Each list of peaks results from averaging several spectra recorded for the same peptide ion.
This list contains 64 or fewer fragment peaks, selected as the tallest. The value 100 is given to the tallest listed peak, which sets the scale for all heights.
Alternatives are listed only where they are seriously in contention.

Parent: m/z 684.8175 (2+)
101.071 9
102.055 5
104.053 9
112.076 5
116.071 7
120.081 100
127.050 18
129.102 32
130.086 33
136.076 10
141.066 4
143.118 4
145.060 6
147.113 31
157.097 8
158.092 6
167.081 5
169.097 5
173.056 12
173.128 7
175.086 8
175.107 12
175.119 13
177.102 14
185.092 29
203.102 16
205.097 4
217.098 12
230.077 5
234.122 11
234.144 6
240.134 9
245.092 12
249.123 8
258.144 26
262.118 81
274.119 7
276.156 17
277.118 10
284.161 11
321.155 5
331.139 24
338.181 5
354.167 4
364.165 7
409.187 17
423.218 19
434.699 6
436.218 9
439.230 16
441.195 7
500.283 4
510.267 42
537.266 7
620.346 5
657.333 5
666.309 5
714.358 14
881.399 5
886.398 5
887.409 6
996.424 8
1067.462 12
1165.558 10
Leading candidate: TTVADTNTEWS(ox)K
Assignment confidence: 99%
PTMs: oxidation on S11
Calculated mass: 1367.6205 Da
Intensity explained: 24%
Protein: Cytochrome c-type protein TorC (torC, P33226)
Residues: 287-298
Protein's organism: Escherichia coli
Stretches of unproven order: T6-N7, T8-E9, W10-S11
Assignments:
102.055: imm E
129.102: y1-H2O
130.086: y1-NH3
147.113: y1
175.107: a2
185.092: b2-H2O
203.102: b2
284.161: b3-H2O
436.218: y3
666.309: y5
881.399: y7
996.424: y8
1067.462: y9

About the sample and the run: Sample origin: Escherichia coli. Fragmentation: HCD.